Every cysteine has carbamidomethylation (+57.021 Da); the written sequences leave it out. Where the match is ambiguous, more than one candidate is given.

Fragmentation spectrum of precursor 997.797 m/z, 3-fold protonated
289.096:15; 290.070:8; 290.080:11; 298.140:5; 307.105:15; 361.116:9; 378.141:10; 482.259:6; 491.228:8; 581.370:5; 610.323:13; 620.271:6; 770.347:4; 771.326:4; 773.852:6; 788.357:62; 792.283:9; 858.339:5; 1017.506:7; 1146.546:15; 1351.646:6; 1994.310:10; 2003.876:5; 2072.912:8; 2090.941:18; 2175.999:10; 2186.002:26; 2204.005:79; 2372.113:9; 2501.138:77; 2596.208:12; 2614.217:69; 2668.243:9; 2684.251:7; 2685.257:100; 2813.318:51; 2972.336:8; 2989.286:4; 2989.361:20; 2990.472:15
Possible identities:
* LKIPECFEEPSDTLDDNSLPAEIAQC [probable]
Elemental formula: C127H199N31O48S2; Calculated mass: 2990.3525 Da; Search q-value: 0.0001
Labelled peaks:
2685.26 → b24
2204.01 → b19
2501.14 → b22
2614.22 → b23
788.36 → y7
2813.32 → b25
2186.00 → b19-H2O
2090.94 → b18
307.11 → y2
289.10 → y2-H2O
1146.55 → b9
610.32 → int(PAEIAQ)
2596.21 → b23-H2O
290.08 → y2-NH3
378.14 → y3
2176.00 → a19
2668.24 → b24-NH3
361.12 → y3-NH3
792.28 → int(PECFEE)
2372.11 → b21
2072.91 → b18-H2O
491.23 → y4
1017.51 → b8
773.85 → b13^2+
482.26 → int(PAEIA)
620.27 → y5
2003.88 → b17
581.37 → b5
298.14 → int(PAE)
771.33 → y7-NH3
770.35 → y7-H2O

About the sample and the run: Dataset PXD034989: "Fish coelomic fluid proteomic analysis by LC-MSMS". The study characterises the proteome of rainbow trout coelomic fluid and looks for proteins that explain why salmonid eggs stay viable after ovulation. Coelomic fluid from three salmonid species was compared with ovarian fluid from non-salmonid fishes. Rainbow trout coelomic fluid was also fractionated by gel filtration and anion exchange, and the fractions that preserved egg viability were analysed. The enzyme used for digestion was trypsin. The instrument was timsTOF Pro.